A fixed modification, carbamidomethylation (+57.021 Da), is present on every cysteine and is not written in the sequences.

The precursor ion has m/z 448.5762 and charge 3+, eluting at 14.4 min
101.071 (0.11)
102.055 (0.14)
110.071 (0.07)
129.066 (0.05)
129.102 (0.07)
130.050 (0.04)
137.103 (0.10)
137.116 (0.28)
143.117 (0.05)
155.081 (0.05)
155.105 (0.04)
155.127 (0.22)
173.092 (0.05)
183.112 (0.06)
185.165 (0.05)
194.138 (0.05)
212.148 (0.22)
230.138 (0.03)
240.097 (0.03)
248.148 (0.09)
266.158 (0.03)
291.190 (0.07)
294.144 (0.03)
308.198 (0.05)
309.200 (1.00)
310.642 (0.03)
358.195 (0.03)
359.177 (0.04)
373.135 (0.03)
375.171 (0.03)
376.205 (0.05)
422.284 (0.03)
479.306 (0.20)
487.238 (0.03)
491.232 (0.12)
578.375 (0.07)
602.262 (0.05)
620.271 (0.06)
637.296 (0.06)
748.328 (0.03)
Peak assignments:
- 155.127: y1+
- 212.148: y2+
- 309.200: y3+
- 155.105: y3++
- 422.284: y4+
- 479.306: y5+
- 578.375: y6+
- 266.158: b2+
- 137.116: y1-H2O+
- 194.138: y2-H2O+
- 291.190: y3-H2O+
- 248.148: b2-H2O+
- 376.205: b3-H2O+
- 491.232: b4-H2O+
- 620.271: b5-H2O+
- 310.642: b5-H2O++
- 748.328: b6-H2O+
- 102.055: a1+
- 155.081: int(PG)
- 373.135: int(QDE)
- 101.071: immonium Q
Plausible peptides:
#1 EK(+8.01)QDEQVGLPGK(+8.01) (99%)
Monoisotopic mass: 1342.7063 Da; Intensity explained: 77%; Bond coverage: 7 of 11; From protein: DNA topoisomerase 2-alpha (TOP2A, P11388); Location: 1185-1196; Order taken from the database: E1-K2, Q3-Q6

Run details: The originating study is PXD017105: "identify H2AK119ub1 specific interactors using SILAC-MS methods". Taxon: Homo sapiens. The study seeks nuclear proteins that bind specifically to nucleosomes carrying H2A lysine 119 monoubiquitination. Immobilised unmodified H2A or H2AK119ub1 mononucleosomes were incubated with SILAC light or heavy 293T nuclear extracts, and the pull-downs were combined and analysed in forward and label-swapped reverse experiments, each in duplicate. Recorded for this sample: strain: HEK293T; material: nuclear extract pull-down; extract: mononucleosome pull-down, in-gel digest; bait: H2AK119ub1 mononucleosome and unmodified H2A mononucleosome mixed. Protein cleavage by trypsin. Recorded with HCD fragmentation (instrument: Q Exactive).